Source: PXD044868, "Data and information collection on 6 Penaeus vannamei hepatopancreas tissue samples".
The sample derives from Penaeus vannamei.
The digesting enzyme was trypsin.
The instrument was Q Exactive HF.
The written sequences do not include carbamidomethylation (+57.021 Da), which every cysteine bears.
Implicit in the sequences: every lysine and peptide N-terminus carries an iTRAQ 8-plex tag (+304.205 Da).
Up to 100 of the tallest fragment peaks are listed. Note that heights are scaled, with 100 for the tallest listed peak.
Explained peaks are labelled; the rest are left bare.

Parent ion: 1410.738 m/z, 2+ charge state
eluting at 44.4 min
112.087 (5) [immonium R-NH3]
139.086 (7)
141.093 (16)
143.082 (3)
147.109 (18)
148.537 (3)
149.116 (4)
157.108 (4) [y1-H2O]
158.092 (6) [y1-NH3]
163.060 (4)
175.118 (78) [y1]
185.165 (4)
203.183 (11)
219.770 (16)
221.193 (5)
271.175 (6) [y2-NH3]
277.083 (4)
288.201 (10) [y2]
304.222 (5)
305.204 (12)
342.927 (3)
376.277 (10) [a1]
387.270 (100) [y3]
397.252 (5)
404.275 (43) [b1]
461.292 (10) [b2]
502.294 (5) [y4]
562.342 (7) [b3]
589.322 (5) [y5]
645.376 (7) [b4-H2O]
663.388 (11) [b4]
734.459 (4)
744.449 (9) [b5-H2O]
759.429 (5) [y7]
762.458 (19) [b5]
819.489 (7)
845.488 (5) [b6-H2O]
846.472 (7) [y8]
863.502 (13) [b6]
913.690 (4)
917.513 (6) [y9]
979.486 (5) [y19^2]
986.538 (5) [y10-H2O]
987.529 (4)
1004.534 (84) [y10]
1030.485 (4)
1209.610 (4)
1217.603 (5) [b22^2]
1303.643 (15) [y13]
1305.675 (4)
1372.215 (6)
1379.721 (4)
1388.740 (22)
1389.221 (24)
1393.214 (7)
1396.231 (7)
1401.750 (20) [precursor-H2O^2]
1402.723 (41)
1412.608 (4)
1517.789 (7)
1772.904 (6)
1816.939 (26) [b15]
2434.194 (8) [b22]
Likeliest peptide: VGTTVTPTGWGRPSDSASGISDVLR
Match confidence: almost certain, 99%
Theoretical neutral mass: 2819.4720 Da
Measured neutral mass: 2819.461 Da
Order not fixed by the main ion series: P7-R12, P13-D15, G19-I20